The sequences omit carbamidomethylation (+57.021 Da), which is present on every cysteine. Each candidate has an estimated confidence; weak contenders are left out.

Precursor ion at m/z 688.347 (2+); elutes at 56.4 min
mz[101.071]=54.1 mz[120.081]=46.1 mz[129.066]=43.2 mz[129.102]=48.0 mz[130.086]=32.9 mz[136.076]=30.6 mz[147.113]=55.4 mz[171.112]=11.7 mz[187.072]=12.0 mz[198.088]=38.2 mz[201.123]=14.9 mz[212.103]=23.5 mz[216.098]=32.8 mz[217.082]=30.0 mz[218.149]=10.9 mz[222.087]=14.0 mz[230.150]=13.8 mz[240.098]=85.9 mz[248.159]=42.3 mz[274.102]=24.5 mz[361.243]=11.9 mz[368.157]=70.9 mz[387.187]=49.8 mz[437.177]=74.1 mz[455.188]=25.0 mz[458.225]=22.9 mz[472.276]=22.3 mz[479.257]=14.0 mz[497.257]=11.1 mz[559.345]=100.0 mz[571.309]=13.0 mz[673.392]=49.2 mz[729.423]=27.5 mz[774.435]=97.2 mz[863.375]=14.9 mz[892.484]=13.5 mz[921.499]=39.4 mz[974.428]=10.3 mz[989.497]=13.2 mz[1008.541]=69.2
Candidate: (pyro)-QQQSFTNPTLTK (very high, 99%)
Mods: cyclisation to pyroglutamate on the N-terminus | Explained intensity: 72% | Bonds covered: 9 of 11 | Source protein: Peroxisomal membrane protein PEX13 (PEX13, Q92968) | Location: 351-362 | Stretches of unproven order: Q1-Q2, P8-T9
Peak labels: 147.113 -> y1, 248.159 -> y2, 361.243 -> y3, 559.345 -> y5, 673.392 -> y6, 774.435 -> y7, 921.499 -> y8, 1008.541 -> y9, 240.098 -> b2, 368.157 -> b3, 455.188 -> b4, 129.102 -> y1-H2O, 130.086 -> y1-NH3, 230.150 -> y2-H2O, 222.087 -> b2-H2O, 437.177 -> b4-H2O, 212.103 -> a2, 198.088 -> internal QS-H2O, 216.098 -> internal QS, 101.071 -> immonium Q, 120.081 -> immonium F

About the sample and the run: organism=Homo sapiens. Sample details: method: Q Exactive, LC-MS/MS. Digestion was done with trypsin. The method of fragmentation was HCD.